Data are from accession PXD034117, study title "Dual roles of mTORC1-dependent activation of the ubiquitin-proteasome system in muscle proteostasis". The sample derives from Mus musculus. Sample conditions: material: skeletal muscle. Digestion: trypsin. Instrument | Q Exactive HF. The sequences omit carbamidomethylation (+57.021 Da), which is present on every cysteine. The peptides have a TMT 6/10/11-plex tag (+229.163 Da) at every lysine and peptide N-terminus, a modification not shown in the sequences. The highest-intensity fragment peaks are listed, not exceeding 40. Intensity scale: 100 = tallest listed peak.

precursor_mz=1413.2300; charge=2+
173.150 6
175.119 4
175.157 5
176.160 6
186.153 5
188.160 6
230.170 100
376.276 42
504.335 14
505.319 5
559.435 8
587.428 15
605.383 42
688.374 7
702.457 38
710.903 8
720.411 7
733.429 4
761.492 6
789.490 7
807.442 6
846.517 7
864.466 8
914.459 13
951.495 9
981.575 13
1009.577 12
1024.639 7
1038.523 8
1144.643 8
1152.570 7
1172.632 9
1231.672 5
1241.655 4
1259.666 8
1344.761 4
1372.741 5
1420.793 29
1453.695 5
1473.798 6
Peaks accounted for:
230.170 → intact tag
605.383 → y3
376.276 → y1
702.457 → b2
587.428 → b1
504.335 → y2
981.575 → a5
1009.577 → b5
951.495 → y7
1172.632 → b6
1038.523 → y8
864.466 → y6
1144.643 → a6
1259.666 → b7
559.435 → a1
846.517 → b4
789.490 → b3
720.411 → y4
1152.570 → y9
761.492 → a3
807.442 → y5
1473.798 → b9
1231.672 → a7
1372.741 → b8
1453.695 → y12
1344.761 → a8
1241.655 → b7-H2O
What it could be:
#1 KDSGYYSLTAENSSGSDTQK (almost certain, 99%)
Elemental formula: C112[13C]12H196N27[15N]3O44; Precursor mass error: +4.2 ppm; Bonds covered: 18 of 19; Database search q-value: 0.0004; From protein: Titin (Ttn, A2ASS6); Position in protein: 20753-20772; Organism: Mus musculus; Measured neutral mass: 2824.445 Da; Order not fixed by the main ion series: A10-E11